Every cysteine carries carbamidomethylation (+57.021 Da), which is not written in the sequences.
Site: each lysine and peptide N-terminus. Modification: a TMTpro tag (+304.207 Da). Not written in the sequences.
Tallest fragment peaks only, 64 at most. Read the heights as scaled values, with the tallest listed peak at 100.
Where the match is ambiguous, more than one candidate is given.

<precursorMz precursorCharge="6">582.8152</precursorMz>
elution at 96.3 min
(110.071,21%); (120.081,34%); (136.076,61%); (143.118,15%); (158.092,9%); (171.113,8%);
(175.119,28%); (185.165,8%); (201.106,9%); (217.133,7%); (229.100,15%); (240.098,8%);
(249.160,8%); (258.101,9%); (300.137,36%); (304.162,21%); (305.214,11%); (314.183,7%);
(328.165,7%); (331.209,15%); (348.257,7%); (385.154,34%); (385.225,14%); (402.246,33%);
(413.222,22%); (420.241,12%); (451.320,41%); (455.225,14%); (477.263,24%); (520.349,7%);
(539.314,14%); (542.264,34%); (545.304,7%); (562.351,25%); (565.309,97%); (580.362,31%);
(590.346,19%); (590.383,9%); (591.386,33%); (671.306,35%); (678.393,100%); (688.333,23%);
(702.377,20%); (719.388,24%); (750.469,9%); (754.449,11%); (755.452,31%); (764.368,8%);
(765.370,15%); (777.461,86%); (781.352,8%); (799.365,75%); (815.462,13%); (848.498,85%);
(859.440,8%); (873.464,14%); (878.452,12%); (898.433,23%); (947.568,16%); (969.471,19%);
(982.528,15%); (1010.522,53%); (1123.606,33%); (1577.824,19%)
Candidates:
1) DGIEPGHIPGSVNIPFTEFLTSEGLEK, very likely, 90%
Modifications: only the fixed ones
Chemical formula: C146[13C]14H249N33[15N]4O49
Calculated mass: 3490.8481 Da
Error: -0.2 ppm
Bonds covered: 11 of 26
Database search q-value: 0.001
Protein: 3-mercaptopyruvate sulfurtransferase (Mpst, P97532)
Location: 198-224
Peaks accounted for: y_1 at 451.320; y_2 at 580.362; y_4 at 750.469; b_1 at 420.241; b_2 at 477.263; b_3 at 590.346; b_4 at 719.388; b_6 at 873.464; b_7 at 1010.522; b_8 at 1123.606; b_13 at 1577.824; a_3 at 562.351; a_7 at 982.528; internal PGSVN at 455.225; imm. H at 110.071; imm. F at 120.081; cleaved tag at 305.214

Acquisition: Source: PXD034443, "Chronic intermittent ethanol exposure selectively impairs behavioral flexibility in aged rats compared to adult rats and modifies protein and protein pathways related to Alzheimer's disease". Species of origin: Rattus norvegicus. The sample: material: hippocampus; time: aged (70 weeks old at start); tmt mix: ethanol gavage and water gavage rats; fraction: 2. Digestion was done with trypsin. These spectra were measured on Q Exactive HF.